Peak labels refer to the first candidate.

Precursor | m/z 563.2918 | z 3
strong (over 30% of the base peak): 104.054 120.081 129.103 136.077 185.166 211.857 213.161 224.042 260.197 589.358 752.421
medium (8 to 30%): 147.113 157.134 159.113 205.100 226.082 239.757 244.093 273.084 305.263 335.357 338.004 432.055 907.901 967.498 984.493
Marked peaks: imm M = 104.054; imm F = 120.081; y1-H2O = 129.103; imm Y = 136.077; y1 = 147.113; a2 = 185.166; b2 = 213.161; int EN-H2O = 226.082; int EN = 244.093; y2 = 260.197; y5 = 589.358; y6 = 752.421
Peptide call: LVENFTTMYDTILK
Chance of being right: 90%
Next best: n/a
Share of listed intensity explained: 65%
Cleavages seen: 5 of 13
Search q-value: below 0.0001
Source protein: Large ribosomal subunit protein uL1 (rplA, Q06797)
Observed mass: 1686.854 Da
Order not fixed by the main ion series: L1-V2, E3-M8, D10-I12

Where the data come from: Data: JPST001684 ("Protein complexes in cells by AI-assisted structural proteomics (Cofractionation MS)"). Source organism: Bacillus subtilis subsp. subtilis str. 168. The sample: strain: 168. The digesting enzyme was trypsin. Source instrument: Q Exactive.